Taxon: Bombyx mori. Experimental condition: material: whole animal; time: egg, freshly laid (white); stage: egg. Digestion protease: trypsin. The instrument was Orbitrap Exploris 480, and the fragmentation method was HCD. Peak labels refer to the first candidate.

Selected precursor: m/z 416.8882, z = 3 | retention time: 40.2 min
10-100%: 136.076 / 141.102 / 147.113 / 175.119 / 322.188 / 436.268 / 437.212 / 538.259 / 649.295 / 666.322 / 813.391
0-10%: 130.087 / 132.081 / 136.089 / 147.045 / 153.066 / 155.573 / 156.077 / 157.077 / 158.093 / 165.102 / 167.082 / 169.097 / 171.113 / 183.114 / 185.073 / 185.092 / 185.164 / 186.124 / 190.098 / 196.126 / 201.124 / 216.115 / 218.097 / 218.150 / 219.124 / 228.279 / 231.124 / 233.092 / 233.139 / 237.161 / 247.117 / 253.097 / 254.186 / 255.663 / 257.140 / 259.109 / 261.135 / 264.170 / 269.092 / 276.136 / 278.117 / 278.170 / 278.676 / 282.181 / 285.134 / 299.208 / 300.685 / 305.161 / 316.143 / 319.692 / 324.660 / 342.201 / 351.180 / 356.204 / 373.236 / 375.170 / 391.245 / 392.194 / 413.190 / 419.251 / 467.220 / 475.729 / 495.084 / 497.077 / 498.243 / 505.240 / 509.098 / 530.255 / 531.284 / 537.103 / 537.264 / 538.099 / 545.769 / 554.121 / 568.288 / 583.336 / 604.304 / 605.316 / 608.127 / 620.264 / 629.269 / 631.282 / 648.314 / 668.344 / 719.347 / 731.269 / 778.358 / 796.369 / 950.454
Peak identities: b2-H2O++ 141.102, y1-NH3 158.093, y1 175.119, int. HF-CO 257.140, int. FQ 276.136, b2-NH3 282.181, int. HF 285.134, b2 299.208, y2-NH3 305.161, y2 322.188, y5-H2O++ 324.660, b5++ 356.204, b3 436.268, y3 437.212, y7-NH3++ 467.220, y7++ 475.729, y4 538.259, y8++ 568.288, b4 583.336, y5-H2O 648.314, y5-NH3 649.295, y5 666.322, y6-NH3 796.369, y6 813.391, y7 950.454
Best hit: LK(+57.02)HFQTDFR
Certainty: 70%
Close rivals: (+57.02)-LKHFQTDFR 15%
The site of the modification is ambiguous.